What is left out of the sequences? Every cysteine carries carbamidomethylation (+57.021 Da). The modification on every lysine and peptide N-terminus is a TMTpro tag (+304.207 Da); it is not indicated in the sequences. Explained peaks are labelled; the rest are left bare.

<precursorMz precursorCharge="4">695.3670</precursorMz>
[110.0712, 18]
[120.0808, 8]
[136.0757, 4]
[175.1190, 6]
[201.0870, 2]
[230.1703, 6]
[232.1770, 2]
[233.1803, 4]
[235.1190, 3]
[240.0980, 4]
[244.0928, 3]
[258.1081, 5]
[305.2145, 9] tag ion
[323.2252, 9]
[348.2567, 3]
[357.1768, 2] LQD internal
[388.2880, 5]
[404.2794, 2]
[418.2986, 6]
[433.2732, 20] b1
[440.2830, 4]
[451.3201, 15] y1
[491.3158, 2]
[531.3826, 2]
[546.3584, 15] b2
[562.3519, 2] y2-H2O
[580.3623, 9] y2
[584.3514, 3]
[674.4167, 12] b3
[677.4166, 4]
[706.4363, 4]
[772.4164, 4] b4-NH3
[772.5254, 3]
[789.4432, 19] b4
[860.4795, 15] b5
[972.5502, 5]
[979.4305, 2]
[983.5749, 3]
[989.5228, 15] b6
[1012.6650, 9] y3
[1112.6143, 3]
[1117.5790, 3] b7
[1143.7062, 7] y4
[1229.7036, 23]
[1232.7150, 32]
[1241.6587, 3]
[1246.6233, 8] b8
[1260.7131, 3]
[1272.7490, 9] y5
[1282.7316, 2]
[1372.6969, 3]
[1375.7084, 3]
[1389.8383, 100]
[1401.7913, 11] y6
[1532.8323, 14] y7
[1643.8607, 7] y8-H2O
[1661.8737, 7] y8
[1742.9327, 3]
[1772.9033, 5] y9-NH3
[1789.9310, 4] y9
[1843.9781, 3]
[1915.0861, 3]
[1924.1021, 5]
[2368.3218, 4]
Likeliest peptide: QLQDAEQEMEEMKEK
Conf.: almost certain, 99%
Close rivals: none found
Protein match: Golgin B1 (Golgb1, G3V6A8)
Species: Rattus norvegicus
Order taken from the database: none

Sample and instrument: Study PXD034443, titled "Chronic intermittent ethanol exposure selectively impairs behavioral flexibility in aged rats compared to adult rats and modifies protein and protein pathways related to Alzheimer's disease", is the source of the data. Organism: Rattus norvegicus. The sample: material: hippocampus; time: aged (70 weeks old at start); tmt mix: ethanol gavage and water gavage rats; fraction: 16. Digested with trypsin. The peptides were measured on Q Exactive HF.